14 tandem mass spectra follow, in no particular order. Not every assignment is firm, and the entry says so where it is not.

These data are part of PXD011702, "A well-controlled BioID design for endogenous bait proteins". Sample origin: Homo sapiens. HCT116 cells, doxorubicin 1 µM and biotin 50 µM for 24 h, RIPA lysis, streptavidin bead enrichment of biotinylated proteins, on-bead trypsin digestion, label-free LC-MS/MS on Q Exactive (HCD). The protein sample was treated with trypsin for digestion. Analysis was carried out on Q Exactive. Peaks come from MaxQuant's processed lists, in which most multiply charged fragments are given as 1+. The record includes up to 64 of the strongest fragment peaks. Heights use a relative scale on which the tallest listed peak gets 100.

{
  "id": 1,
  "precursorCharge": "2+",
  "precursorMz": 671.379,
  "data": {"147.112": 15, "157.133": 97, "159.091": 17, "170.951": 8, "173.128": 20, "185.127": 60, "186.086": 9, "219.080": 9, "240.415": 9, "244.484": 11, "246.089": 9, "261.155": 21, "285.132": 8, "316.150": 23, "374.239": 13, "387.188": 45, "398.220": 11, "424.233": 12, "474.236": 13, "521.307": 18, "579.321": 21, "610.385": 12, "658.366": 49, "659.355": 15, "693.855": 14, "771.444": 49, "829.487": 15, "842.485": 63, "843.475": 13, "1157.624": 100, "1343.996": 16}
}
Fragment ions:
  147.112 y1 +K
  261.155 y2 +N
  374.239 y3 +L
  521.307 y4 +F
  658.366 y5 +H
  771.444 y6 +L
  842.485 y7 +A
  1157.624 y10 +SDL
  579.321 y10^2
  185.127 b2 +AL
  387.188 b4 +SD
  157.133 a2
  285.132 internal HF
  316.150 internal LSD
  398.220 internal LHF
Peptide candidates: {"ALSDLALHFLNK": "confident"}

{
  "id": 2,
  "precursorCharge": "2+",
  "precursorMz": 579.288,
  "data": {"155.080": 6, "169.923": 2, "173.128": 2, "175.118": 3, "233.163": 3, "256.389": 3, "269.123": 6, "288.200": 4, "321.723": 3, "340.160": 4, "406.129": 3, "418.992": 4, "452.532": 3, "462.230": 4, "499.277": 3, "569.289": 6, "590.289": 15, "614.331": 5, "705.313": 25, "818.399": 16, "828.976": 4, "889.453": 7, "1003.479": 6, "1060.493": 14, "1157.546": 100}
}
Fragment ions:
  175.118 y1 +R
  462.230 y4 +ESA
  590.289 y5 +Q
  705.313 y6 +D
  818.399 y7 +L
  1003.479 y9 +NA
  1060.493 y10 +G
  155.080 b2 +PG
  269.123 b3 +N
  340.160 b4 +A
  1157.546 precursor
Peptide candidates: {"PGNALDQESAR": "probable"}

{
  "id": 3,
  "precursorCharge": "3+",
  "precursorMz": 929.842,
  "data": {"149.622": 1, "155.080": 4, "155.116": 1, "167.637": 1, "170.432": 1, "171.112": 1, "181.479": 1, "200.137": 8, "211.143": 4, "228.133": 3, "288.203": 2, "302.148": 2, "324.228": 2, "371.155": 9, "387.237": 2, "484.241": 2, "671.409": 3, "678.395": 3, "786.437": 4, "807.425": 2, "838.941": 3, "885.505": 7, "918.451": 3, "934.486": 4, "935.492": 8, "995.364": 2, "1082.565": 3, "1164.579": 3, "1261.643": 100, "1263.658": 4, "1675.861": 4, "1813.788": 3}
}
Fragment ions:
  288.203 y2 +IR
  678.395 y6
  807.425 y7 +E
  935.492 y8 +Q
  1164.579 y11 +GTA
  1261.643 y12 +P
  1675.861 y16
  228.133 b2 +NI
  918.451 y8-NH3
  200.137 a2
  155.080 internal PG
  171.112 internal GI
  211.143 internal IP
  302.148 internal PGF
  324.228 internal IPL
  671.409 internal PLITFV
Peptide candidates: {"NIPLITFVDVPGFLPGTAQEYGGIIR": "probable"}

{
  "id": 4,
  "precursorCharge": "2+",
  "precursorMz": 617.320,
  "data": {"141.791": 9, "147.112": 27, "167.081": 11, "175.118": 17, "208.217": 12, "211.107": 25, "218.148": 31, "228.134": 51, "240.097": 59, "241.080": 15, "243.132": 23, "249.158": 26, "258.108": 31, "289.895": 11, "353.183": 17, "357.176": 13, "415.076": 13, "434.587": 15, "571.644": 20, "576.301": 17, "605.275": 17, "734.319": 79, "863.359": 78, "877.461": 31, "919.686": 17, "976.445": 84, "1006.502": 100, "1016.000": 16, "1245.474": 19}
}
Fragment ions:
  147.112 y1 +K
  218.148 y2 +A
  576.301 y6
  877.461 y9 +TTV
  1006.502 y10 +E
  228.134 b2 +VQ
  357.176 b3 +E
  211.107 b2-NH3
  240.097 internal EGA-H2O
  258.108 internal EGA
Peptide candidates: {"VQETTVTEGAAK": "probable"}

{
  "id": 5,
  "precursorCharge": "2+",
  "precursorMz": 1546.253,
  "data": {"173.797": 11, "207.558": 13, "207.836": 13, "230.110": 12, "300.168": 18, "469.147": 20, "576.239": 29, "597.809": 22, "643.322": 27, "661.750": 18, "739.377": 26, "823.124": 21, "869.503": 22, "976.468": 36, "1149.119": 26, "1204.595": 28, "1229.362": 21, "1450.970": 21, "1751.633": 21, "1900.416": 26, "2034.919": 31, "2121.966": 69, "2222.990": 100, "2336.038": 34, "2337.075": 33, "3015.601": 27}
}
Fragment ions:
  576.239 y5
  976.468 y9
  1204.595 y10 +K[Succinyl]
  2034.919 y18
  2121.966 y19 +S
  2222.990 y20 +T
  643.322 b5
  869.503 b7 +LL
  739.377 b6-NH3
  300.168 internal WL
Peptide candidates: {"INTQWLLTSGTTEANAWK[Succinyl]STLVGHDTF": "possible"}

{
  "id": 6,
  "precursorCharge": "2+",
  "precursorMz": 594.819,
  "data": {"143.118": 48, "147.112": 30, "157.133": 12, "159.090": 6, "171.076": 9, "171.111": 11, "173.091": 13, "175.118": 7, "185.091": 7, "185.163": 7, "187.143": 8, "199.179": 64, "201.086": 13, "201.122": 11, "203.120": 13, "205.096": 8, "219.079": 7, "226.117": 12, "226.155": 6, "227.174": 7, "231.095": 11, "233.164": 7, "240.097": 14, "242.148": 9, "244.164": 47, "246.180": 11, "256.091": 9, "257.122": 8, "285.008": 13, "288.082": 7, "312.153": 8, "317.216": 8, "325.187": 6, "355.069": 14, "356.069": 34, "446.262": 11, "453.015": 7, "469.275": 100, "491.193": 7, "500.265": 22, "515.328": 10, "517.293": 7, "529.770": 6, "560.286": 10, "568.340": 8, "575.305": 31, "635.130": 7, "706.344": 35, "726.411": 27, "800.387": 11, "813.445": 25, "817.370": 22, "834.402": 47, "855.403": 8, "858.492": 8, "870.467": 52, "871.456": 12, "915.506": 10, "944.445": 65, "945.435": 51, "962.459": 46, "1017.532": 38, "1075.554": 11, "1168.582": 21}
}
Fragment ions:
  147.112 y1 +K
  317.216 y3 +GL
  446.262 y4 +E
  575.305 y5 +E
  706.344 y6 +M
  834.402 y7 +Q
  962.459 y8 +Q
  1075.554 y9 +L
  227.174 b2 +LL
  817.370 y7-NH3
  944.445 y8-H2O
  945.435 y8-NH3
  529.770 y9-NH3^2
  855.403 b7-NH3
  199.179 a2
Peptide candidates: {"LLQQMEEGLK": "confident"}

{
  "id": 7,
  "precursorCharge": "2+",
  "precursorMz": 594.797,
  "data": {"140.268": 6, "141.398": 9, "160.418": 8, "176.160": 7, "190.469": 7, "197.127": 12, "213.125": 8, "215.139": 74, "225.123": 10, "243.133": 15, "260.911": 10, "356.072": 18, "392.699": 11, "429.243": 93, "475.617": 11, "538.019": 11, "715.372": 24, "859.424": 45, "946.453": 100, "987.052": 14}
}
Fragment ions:
  429.243 y5
  715.372 y8 +GTQ
  859.424 y10 +GS
  946.453 y11 +S
  243.133 b2 +EI
  392.699 y9-H2O^2
  225.123 b2-H2O
  215.139 a2
Peptide candidates: {"EISGSGTQPGGAK": "probable"}

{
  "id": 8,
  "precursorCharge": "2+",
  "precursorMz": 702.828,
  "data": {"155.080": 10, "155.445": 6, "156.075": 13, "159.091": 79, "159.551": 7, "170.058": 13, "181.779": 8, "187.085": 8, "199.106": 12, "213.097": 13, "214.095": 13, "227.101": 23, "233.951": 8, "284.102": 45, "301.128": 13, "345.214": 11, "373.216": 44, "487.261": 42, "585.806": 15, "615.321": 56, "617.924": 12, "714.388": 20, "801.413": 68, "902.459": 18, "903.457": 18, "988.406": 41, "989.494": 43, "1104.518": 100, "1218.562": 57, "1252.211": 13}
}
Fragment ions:
  373.216 y3 +PTR
  487.261 y4 +N
  615.321 y5 +Q
  714.388 y6 +V
  801.413 y7 +S
  902.459 y8 +T
  989.494 y9 +S
  1104.518 y10 +D
  1218.562 y11 +N
  301.128 b2 +WN
  284.102 b2-NH3
  199.106 internal PT
  159.091 immonium W
  903.457 y8 M+1
Peptide candidates: {"WNDSTSVQNPTR": "confident"}

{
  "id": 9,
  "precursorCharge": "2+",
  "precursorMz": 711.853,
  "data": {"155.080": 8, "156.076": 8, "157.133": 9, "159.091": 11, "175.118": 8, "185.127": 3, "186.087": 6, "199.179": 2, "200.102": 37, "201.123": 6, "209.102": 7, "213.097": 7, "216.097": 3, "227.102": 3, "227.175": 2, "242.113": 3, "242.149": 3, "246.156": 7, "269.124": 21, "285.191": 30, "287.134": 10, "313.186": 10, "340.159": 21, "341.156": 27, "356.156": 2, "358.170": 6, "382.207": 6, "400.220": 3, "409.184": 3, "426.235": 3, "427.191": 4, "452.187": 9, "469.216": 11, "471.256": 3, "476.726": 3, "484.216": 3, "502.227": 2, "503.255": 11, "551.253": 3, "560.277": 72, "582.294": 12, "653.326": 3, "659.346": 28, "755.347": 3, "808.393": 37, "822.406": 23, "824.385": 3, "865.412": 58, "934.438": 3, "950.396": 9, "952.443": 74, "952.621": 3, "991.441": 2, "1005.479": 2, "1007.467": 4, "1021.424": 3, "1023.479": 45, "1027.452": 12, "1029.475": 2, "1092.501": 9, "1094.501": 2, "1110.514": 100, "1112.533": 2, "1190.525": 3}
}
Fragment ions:
  156.076 y1 +H
  213.097 y2 +G
  341.156 y4 +GA
  469.216 y5 +Q
  582.294 y6 +L
  808.393 y8 +PE
  865.412 y9 +G
  952.443 y10 +S
  476.726 y10^2
  1023.479 y11 +A
  1110.514 y12 +S
  200.102 b3 +AGA
  313.186 b4 +I
  400.220 b5 +S
  471.256 b6 +A
  452.187 y5-NH3
  934.438 y10-H2O
  1005.479 y11-H2O
  1092.501 y12-H2O
  382.207 b5-H2O
  285.191 a4
  155.080 internal GP
  157.133 internal AI-CO
  185.127 internal AI
  186.087 internal QG
  201.123 internal IS
  216.097 internal ASG
  227.102 internal PE
  242.113 internal SGP
  242.149 internal LQ
Peptide candidates: {"AGAISASGPELQGAGH": "confident"}

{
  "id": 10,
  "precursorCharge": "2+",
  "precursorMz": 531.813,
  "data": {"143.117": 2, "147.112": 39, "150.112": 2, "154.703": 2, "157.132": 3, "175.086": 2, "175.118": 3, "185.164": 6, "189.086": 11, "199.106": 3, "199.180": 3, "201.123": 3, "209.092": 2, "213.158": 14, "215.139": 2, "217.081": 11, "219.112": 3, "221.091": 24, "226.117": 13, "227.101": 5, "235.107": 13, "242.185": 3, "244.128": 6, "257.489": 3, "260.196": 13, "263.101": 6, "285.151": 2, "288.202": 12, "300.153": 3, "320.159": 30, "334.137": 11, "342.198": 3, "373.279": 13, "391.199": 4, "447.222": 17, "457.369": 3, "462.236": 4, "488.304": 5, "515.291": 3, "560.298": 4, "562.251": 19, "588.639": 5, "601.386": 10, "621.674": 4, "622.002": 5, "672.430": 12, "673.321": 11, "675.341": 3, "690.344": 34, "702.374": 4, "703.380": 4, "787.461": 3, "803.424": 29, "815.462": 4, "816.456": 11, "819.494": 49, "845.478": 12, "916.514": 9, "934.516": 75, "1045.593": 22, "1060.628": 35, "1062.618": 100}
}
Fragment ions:
  147.112 y1 +K
  260.196 y2 +I
  373.279 y3 +I
  488.304 y4 +D
  601.386 y5 +I
  672.430 y6 +A
  819.494 y7 +F
  934.516 y8 +D
  244.128 b2 +KD
  391.199 b3 +F
  462.236 b4 +A
  690.344 b6 +ID
  803.424 b7 +I
  916.514 b8 +I
  242.185 y2-H2O
  226.117 b2-H2O
  227.101 b2-NH3
  673.321 b6-NH3
  1062.618 precursor
  219.112 internal FA
  235.107 internal DF-CO
  263.101 internal DF
  300.153 internal AID
  334.137 internal DFA
  342.198 internal IDI
  447.222 internal DFAI
Peptide candidates: {"KDFAIDIIK": "confident"}

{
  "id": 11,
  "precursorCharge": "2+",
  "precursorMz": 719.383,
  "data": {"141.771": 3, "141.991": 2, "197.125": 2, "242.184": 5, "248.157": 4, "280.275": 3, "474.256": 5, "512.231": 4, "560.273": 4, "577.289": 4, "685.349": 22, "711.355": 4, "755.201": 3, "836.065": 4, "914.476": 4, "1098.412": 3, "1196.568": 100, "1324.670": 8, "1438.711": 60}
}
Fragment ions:
  248.157 y2 +TK
  474.256 y4 +PE
  685.349 y6 +PN
  1196.568 y11
  1324.670 y12 +K
  242.184 b2 +LK
  512.231 internal PGEID
Peptide candidates: {"LKPGEIDPNPETK": "probable"}

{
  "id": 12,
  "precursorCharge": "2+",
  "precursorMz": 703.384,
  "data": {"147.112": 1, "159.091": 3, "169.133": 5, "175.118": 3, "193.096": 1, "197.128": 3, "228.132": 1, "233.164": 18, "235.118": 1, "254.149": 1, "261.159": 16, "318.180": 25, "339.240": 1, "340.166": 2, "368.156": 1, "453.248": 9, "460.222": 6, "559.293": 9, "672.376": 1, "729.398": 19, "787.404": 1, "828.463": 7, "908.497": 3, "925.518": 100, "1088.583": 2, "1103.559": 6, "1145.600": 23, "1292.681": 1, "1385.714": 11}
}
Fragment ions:
  460.222 y5
  559.293 y6 +V
  672.376 y7 +I
  729.398 y8 +G
  828.463 y9 +V
  925.518 y10 +P
  1088.583 y11 +Y
  1145.600 y12 +G
  1292.681 y13 +F
  261.159 b2 +IF
  318.180 b3 +G
  908.497 y10-NH3
  233.164 a2
  169.133 internal PV-CO
  197.128 internal PV
Peptide candidates: {"IFGYPVGIVGNNGV": "probable"}

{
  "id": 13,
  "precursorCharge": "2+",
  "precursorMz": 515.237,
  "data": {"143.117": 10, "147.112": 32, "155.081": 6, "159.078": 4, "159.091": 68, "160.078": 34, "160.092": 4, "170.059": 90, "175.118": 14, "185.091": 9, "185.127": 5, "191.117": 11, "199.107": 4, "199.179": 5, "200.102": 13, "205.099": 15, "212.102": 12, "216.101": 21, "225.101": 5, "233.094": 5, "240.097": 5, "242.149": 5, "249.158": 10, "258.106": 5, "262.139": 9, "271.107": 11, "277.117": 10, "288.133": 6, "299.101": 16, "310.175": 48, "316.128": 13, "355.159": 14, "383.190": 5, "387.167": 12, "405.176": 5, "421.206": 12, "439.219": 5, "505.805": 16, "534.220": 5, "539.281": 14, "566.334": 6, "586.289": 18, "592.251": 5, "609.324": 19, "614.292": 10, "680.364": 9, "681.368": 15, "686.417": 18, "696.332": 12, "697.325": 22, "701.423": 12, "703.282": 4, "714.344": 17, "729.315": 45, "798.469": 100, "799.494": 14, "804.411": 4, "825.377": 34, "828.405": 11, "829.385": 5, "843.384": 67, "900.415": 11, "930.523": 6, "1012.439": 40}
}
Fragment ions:
  147.112 y1 +K
  310.175 y2 +Y
  439.219 y3 +E
  586.289 y4 +F
  714.344 y5 +Q
  843.384 y6 +E
  316.128 b2 +WE
  421.206 y3-H2O
  696.332 y5-H2O
  825.377 y6-H2O
  288.133 a2
  387.167 internal EQF-H2O
  405.176 internal EQF
  534.220 internal EQFE
  159.091 immonium W
  160.092 immonium W M+1
Peptide candidates: {"WEQFEYK": "confident"}

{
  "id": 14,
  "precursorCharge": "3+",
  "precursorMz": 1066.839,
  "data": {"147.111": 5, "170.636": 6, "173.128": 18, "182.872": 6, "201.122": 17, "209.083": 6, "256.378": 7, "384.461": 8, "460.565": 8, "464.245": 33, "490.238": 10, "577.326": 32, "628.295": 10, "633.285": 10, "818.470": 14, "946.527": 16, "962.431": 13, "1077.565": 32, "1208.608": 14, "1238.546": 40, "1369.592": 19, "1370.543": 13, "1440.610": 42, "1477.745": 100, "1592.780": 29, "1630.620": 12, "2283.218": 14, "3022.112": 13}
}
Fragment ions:
  464.245 y4
  577.326 y5 +L
  818.470 y7 +QL
  946.527 y8 +Q
  1077.565 y9 +M
  1208.608 y10 +M
  1477.745 y13 +PTA
  1592.780 y14 +D
  201.122 b2 +TV
  173.128 a2
Peptide candidates: {"TVVSEFYDEM[Oxidation]IFQDPTAMMQQLLTTSR isolated at M+1": "probable"}